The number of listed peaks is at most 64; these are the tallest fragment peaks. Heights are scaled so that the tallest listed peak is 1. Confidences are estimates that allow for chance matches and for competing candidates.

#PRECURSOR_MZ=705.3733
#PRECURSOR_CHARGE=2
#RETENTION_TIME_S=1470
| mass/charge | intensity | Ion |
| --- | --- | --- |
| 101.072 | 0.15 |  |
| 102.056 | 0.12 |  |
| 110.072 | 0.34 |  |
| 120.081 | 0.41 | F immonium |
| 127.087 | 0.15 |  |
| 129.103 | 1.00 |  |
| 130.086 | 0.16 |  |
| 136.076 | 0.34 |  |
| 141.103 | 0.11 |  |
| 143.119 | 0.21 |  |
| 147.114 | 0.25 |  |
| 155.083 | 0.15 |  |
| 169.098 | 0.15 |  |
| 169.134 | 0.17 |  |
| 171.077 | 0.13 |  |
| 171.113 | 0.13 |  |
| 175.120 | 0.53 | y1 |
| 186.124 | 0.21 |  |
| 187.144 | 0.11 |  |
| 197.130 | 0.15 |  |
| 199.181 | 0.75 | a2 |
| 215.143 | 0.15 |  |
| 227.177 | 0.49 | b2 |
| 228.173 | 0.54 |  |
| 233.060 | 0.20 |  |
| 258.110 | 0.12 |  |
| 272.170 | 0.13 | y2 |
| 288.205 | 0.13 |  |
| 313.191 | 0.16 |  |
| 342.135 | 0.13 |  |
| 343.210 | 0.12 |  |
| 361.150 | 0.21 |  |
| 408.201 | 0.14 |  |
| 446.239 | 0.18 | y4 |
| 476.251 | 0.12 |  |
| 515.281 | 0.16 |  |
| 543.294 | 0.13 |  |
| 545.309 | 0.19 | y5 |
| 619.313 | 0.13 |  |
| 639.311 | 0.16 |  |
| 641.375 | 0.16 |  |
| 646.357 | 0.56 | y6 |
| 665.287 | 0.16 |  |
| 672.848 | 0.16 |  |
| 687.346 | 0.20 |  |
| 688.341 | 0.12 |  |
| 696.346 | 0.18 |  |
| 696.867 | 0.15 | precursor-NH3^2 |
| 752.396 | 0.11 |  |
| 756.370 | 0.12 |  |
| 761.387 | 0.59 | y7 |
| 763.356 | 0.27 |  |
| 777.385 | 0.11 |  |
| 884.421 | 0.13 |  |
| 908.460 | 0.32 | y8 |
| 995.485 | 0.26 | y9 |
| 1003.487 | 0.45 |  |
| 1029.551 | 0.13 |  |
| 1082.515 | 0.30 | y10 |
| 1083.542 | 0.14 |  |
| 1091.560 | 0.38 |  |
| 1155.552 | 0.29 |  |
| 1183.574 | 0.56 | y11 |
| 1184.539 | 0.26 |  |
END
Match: ILTSSFDTVSSPR 99%
Modifications: none; Precursor error: +8.7 ppm; Matched intensity: 35%; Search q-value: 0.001; Taxon: Homo sapiens; Specificity: one end was not made by the enzyme

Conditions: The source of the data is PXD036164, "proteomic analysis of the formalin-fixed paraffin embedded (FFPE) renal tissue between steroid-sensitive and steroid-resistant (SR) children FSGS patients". The sample material stems from Homo sapiens. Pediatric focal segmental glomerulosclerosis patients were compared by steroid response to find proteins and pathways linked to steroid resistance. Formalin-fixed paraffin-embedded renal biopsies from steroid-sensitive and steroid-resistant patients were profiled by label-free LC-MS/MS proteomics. Conditions of this sample: material: kidney biopsy, formalin-fixed paraffin-embedded; clinical group: focal segmental glomerulosclerosis (children). Protease: trypsin. The mass spectrometer used was Q Exactive HF, with HCD as the fragmentation method.